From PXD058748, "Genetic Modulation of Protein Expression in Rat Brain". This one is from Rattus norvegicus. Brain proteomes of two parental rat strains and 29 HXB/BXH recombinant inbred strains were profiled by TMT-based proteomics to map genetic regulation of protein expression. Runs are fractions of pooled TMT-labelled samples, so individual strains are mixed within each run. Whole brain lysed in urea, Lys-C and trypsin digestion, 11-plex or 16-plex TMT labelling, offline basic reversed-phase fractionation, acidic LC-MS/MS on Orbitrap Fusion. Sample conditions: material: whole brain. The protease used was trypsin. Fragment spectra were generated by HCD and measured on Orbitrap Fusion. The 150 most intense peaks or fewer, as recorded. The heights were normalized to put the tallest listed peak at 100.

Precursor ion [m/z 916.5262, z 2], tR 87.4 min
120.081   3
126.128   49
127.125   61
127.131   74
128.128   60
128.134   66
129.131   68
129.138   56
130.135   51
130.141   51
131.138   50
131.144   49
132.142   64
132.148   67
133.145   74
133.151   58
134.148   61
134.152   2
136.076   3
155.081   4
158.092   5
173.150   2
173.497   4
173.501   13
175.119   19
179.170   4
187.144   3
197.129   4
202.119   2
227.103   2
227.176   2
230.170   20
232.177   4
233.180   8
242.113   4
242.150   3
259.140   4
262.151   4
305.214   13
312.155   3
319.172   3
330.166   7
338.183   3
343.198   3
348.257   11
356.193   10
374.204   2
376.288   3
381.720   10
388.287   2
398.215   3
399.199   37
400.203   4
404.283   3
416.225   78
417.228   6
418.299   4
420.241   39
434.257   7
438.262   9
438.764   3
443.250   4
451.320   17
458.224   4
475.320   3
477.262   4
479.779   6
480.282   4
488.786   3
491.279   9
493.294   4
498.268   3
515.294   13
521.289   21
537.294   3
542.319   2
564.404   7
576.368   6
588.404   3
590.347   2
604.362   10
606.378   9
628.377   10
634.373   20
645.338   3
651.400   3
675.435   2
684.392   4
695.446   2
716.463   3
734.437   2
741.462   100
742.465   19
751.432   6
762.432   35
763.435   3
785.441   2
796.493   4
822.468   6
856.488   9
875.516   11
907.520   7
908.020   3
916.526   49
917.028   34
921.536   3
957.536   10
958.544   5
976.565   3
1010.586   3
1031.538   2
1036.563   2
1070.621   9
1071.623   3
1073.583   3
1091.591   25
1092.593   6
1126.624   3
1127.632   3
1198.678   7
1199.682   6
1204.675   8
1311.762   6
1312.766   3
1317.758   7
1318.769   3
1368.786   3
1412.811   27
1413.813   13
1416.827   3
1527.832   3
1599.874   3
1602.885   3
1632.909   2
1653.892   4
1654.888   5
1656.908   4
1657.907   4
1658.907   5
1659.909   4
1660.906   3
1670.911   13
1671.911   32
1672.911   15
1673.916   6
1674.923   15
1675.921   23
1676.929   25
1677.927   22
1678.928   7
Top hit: (+304.21)-EGIFAVDTMLK(+304.21) 0.90
Mods: a TMTpro tag on the N-terminus and a TMTpro tag on K11 | Monoisotopic mass: 1831.0411 Da | Mass error: -1.7 ppm | Intensity explained: 53% | Backbone bonds with an ion: 10 of 10 | Source protein: E3 ubiquitin-protein ligase TRIP12 (Trip12, F1LP64) | Residues: 747-757 | Organism: Rattus norvegicus | Measured neutral mass: 1831.038 Da | Order taken from the database: none
Fragment ions:
imm F 120.081
reporter ion 126.128
reporter ion 127.125
reporter ion 127.131
reporter ion 128.128
reporter ion 128.134
reporter ion 129.131
reporter ion 129.138
reporter ion 130.135
reporter ion 130.141
reporter ion 131.138
reporter ion 131.144
reporter ion 132.142
reporter ion 132.148
reporter ion 133.145
reporter ion 133.151
reporter ion 134.148
reporter ion 134.152
tag ion 305.214
b1 434.257
y1 451.320
b2 491.279
y2 564.404
a3 576.368
b3 604.362
y3 695.446
b4 751.432
y4 796.493
b5 822.468
p-H2O(2+) 907.520
p-H2O(2+) iso1 908.020
p(2+) 916.526
p(2+) iso1 917.028
b6 921.536
y6 1010.586
b7 1036.563